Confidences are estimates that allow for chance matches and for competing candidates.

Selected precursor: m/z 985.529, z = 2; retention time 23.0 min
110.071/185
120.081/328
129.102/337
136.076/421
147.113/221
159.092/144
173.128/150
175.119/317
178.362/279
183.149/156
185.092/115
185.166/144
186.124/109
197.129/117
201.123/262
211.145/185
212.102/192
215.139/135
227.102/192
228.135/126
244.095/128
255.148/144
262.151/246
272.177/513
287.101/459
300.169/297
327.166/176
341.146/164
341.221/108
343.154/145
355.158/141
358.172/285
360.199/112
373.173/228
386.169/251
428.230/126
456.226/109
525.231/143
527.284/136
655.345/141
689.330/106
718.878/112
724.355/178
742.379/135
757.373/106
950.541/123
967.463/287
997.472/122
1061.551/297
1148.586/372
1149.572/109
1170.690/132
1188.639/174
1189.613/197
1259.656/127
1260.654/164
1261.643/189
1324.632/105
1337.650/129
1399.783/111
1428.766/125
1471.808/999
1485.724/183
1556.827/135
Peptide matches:
  DGNVIPLLSPTQHFYLR - 90%
PTMs: none
Calculated monoisotopic mass: 1969.0421 Da
Backbone bonds with an ion: 6 of 16
Protein: Uroporphyrin-III C-methyltransferase, putative (VC_0118, Q9KVM3)
Location: 289-305
Taxon: Vibrio cholerae
Measured neutral mass: 1969.043 Da
Order not fixed by the main ion series: D1-N3, P6-L8, P10-L16
Assigned peaks:
y12: 1471.808
b3: 287.101
immonium Y: 136.076
y9: 1148.586
immonium F: 120.081
y1: 175.119
y8: 1061.551
a4: 358.172
b4: 386.169
immonium H: 110.071
int(PTQ): 327.166

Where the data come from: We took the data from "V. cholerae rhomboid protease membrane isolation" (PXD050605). Source species: Vibrio cholerae O1 biovar El Tor str. N16961. Sample conditions: strain: N16961; material: membrane fraction; fraction: gel band 10. Enzymatic digestion was performed using trypsin. The mass spectrometer was Orbitrap Fusion Lumos.